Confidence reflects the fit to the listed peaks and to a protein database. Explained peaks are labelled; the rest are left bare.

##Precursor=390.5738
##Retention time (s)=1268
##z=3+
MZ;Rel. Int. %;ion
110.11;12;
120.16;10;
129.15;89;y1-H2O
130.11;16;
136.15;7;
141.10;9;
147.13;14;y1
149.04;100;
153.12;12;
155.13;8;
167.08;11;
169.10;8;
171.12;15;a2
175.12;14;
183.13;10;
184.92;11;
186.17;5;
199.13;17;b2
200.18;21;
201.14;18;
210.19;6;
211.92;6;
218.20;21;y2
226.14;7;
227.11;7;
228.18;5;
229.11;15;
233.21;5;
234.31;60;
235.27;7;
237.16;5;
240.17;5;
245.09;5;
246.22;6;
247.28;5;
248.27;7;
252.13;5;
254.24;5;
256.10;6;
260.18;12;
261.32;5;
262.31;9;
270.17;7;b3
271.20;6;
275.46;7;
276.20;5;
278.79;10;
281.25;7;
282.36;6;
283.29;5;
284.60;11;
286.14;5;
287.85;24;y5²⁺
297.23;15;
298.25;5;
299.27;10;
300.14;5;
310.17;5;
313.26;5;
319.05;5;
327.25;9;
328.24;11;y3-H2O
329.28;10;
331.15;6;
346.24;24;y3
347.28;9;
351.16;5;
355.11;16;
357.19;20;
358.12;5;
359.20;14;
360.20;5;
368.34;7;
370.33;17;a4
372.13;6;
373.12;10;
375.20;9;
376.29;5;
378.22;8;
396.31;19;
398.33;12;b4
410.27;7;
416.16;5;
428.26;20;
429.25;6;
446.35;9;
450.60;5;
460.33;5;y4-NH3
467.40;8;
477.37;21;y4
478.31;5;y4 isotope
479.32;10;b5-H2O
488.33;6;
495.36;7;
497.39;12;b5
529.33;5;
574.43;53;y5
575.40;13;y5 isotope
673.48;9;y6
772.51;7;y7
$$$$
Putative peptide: TPAKVVPMKAK
Posterior probability: 0.99
Theoretical neutral mass: 1168.7002 Da | Precursor mass error: -0.5 ppm | Bonds covered: 9 of 10 | Protein: Nucleolin (Ncl, P09405)

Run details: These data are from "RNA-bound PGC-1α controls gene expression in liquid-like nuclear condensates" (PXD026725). The sample material stems from Mus musculus. The sample was digested using trypsin. Low-resolution MS/MS; allow 0.5 m/z on fragment masses.